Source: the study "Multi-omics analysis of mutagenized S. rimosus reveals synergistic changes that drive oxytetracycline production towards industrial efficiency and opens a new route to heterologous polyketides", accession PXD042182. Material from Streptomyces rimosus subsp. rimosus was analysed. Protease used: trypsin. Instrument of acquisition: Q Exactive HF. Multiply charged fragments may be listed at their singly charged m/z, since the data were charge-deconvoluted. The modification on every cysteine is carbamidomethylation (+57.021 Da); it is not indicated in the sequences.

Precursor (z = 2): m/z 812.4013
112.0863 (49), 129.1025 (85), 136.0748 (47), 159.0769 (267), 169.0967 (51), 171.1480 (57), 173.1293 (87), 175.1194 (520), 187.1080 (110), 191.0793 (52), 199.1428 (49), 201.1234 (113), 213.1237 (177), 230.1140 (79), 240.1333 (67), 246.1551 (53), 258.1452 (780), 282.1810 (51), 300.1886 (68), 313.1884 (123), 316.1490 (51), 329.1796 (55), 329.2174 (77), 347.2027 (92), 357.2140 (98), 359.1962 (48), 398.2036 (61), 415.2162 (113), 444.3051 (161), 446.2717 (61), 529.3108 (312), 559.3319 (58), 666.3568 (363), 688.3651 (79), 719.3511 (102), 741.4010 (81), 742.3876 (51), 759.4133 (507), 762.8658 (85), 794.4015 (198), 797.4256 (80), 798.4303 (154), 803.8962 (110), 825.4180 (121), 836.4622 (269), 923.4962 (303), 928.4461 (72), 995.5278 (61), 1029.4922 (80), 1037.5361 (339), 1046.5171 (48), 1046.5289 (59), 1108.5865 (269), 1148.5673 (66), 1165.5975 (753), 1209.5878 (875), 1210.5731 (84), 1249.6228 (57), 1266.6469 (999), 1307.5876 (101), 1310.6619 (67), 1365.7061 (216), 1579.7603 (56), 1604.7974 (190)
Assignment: VSIDYTADAEDLRR
Probability correct: 0.99
Modifications: none
Chemical formula: C68H110N20O26
Calculated mass: 1622.7900 Da
Mass error: -1.2 ppm
Bond coverage: 10 of 13
Protein match: Oxygen-dependent choline dehydrogenase (betA3, A0ABY3ZDF7)
Species: Streptomyces rimosus
Annotated peaks: 112.0863 immonium R-NH3, 136.0748 immonium Y, 169.0967 b2-H2O, 175.1194 y1, 187.1080 b2, 282.1810 b3-H2O, 300.1886 b3, 316.1490 int(SID), 415.2162 b4, 444.3051 y3, 559.3319 y4, 688.3651 y5, 719.3511 y12++, 741.4010 y6-H2O, 742.3876 y6-NH3, 759.4133 y6, 762.8658 y13++, 803.8962 prec-NH3++, 928.4461 y8-NH3, 1029.4922 y9-NH3, 1046.5171 y9, 1209.5878 y10, 1307.5876 y11-NH3